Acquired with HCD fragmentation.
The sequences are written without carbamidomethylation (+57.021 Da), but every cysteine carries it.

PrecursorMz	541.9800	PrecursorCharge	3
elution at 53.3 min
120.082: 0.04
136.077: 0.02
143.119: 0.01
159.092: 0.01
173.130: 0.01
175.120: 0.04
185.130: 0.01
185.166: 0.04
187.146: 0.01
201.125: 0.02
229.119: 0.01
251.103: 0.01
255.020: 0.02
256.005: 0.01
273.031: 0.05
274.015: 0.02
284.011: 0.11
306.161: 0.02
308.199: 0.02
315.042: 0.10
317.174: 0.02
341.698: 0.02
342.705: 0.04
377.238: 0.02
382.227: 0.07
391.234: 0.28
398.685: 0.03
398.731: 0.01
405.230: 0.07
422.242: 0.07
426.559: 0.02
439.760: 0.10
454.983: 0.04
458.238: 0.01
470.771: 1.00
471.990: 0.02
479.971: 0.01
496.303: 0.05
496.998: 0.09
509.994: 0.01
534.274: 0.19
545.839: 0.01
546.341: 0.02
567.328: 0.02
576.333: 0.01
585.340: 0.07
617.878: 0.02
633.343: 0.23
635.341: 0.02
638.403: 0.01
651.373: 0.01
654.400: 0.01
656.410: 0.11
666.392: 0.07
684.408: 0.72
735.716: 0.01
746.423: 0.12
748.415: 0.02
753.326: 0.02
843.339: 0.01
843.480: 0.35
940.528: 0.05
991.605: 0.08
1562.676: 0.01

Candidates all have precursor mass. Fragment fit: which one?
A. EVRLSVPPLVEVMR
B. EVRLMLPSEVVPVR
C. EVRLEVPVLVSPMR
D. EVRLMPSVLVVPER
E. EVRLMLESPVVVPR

A

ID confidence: 0.90
Fragment annotation: 175.120 (y1); 306.161 (y2); 405.230 (y3); 534.274 (y4); 633.343 (y5); 317.174 (y5(2+)); 746.423 (y6); 843.480 (y7); 422.242 (y7(2+)); 940.528 (y8); 470.771 (y8(2+)); 229.119 (b2); 585.340 (b5); 684.408 (b6); 342.705 (b6(2+)); 391.234 (b7(2+)); 439.760 (b8(2+)); 991.605 (b9); 496.303 (b9(2+)); 545.839 (b10(2+)); 567.328 (b5-H2O); 666.392 (b6-H2O); 382.227 (b7-H2O(2+)); 201.125 (a2); 656.410 (a6); 308.199 (int. PPL)